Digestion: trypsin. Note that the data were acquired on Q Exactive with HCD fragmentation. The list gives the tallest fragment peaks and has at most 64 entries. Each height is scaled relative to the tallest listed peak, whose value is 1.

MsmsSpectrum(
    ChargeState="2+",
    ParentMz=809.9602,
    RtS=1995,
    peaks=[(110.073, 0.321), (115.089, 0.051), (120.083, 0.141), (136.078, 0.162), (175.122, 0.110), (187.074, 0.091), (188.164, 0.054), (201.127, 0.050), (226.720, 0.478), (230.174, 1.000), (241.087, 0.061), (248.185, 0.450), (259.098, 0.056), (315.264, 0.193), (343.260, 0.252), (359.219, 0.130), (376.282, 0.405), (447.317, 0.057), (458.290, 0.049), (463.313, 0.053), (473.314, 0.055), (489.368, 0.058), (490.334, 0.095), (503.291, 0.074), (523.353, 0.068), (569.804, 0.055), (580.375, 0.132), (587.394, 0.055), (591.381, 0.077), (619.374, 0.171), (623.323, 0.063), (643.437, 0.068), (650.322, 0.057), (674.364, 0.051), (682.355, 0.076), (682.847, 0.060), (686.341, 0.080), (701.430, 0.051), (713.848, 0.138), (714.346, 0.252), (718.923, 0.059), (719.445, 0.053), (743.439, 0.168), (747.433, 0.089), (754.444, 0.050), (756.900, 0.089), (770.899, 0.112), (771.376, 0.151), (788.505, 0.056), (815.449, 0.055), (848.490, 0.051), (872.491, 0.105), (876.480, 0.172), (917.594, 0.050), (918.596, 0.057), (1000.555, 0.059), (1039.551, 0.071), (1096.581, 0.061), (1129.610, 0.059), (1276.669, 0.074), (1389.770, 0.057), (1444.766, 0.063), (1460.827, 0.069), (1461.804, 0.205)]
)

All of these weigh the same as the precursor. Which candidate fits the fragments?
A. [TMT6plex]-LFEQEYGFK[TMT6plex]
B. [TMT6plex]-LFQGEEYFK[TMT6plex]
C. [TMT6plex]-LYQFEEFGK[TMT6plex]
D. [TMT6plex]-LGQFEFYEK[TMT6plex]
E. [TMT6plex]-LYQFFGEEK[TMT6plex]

Candidate A. Matched fragment ions of the b and y series: 15 for A, 8 for B, 5 for C, 4 for D and 3 for E.

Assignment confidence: 99%
Peaks accounted for:
mz,ion
120.083,imm F
136.078,imm Y
230.174,tag ion
315.264,a1
343.260,b1
376.282,y1
490.334,b2
523.353,y2
580.375,y3
591.381,a3
619.374,b3
719.445,a4
743.439,y4
747.433,b4
848.490,a5
872.491,y5
876.480,b5
1000.555,y6
1039.551,b6
1096.581,b7
1129.610,y7
1276.669,y8